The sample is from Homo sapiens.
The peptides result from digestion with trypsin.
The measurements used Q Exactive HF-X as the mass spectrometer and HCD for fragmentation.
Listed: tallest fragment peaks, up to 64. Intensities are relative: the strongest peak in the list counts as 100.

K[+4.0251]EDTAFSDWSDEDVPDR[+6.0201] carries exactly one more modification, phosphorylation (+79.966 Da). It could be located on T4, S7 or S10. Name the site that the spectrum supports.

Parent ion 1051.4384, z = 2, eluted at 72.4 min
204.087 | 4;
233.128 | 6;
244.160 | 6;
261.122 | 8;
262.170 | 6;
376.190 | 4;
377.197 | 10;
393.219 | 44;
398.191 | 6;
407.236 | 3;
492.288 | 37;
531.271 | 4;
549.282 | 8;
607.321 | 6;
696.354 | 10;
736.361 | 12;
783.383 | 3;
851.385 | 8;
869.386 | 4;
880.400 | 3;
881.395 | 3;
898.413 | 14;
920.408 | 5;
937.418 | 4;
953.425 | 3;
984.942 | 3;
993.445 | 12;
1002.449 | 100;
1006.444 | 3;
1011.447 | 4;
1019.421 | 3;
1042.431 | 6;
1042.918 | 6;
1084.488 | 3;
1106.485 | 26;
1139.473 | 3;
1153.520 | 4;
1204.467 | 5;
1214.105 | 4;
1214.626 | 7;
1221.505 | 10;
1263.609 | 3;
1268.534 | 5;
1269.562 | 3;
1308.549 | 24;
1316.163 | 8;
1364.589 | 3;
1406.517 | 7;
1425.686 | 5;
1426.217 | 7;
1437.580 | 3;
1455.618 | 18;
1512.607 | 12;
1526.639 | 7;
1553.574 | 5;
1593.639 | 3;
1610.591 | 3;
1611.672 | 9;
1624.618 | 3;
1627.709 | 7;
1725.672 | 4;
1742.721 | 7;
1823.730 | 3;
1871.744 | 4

The peptide is K[+4.0251]EDTAFSDWS[+79.9663]DEDVPDR[+6.0201], with the modification on S10. S10, not S7, is consistent with b7 at 783.383, b8 at 898.413 and y9 at 1204.467. The ion evidence from b5 at 549.282, b6 at 696.354 and b8 at 898.413 matches a modified S10 and not a modification on T4.

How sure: secure, 99%
Peak labels: precursor-H3PO4 2+ 1002.449, y3 393.219, y4 492.288, y9-H3PO4 1106.485, y11-H3PO4 1308.549, y12-H3PO4 1455.618, b8 898.413, y6 736.361, b13-H3PO4 1512.607, b3 377.197, y10-H3PO4 1221.505, b6 696.354, b14-H3PO4 1611.672, y7 851.385, b5 549.282, y13-H3PO4 1526.639, y15-H3PO4 1742.721, y11 1406.517, y14-H3PO4 1627.709, precursor-NH3 2+ 1042.918, b2-H2O 244.160, y5 607.321, b2 262.170, precursor-H2O 2+ 1042.431, y8-H3PO4 920.408, b11-H3PO4 1268.534, y12 1553.574, y9 1204.467, b10-H3PO4 1153.520, y3-NH3 376.190, b5-H2O 531.271, y16-H3PO4 1871.744, y14 1725.672, y13 1624.618, b16-H3PO4 1823.730, b7 783.383, b13 1610.591, b8-NH3 881.395, b8-H2O 880.400, b9 1084.488